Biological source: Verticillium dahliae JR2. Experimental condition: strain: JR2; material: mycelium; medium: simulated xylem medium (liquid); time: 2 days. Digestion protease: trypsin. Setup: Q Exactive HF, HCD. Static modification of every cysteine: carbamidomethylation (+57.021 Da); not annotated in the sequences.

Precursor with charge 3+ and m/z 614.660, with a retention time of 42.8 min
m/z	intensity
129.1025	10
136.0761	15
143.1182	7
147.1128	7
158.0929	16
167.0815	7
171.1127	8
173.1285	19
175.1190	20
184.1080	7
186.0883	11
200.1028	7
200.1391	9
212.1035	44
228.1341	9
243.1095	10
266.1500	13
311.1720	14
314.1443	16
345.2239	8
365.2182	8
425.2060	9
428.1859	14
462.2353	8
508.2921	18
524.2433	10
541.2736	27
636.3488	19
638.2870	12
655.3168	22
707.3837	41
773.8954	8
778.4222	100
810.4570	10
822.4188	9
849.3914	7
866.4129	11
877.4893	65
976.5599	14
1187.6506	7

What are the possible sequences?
{"NAQNINPNVVAAQYAVR": "99%"}

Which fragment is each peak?
m/z 778.4222: y7
m/z 877.4893: y8
m/z 212.1035: int NP
m/z 707.3837: y6
m/z 541.2736: b5
m/z 655.3168: b6
m/z 175.1190: y1
m/z 636.3488: y5
m/z 508.2921: y4
m/z 158.0929: a2
m/z 314.1443: b3
m/z 136.0761: Y immonium
m/z 976.5599: y9
m/z 311.1720: int PNV
m/z 428.1859: b4
m/z 638.2870: b6-NH3
m/z 186.0883: b2
m/z 866.4129: b8
m/z 243.1095: int QN
m/z 524.2433: b5-NH3
m/z 228.1341: int NI
m/z 200.1391: int NI-CO
m/z 171.1127: int VA
m/z 462.2353: int QYAV
m/z 345.2239: y3
m/z 200.1028: int AQ
m/z 849.3914: b8-NH3
m/z 184.1080: int NP-CO
m/z 1187.6506: y11
m/z 143.1182: int VA-CO

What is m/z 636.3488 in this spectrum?
The ion observed at m/z 636.3488 is y5. It represents the last 5 residues (QYAVR), charge 1+.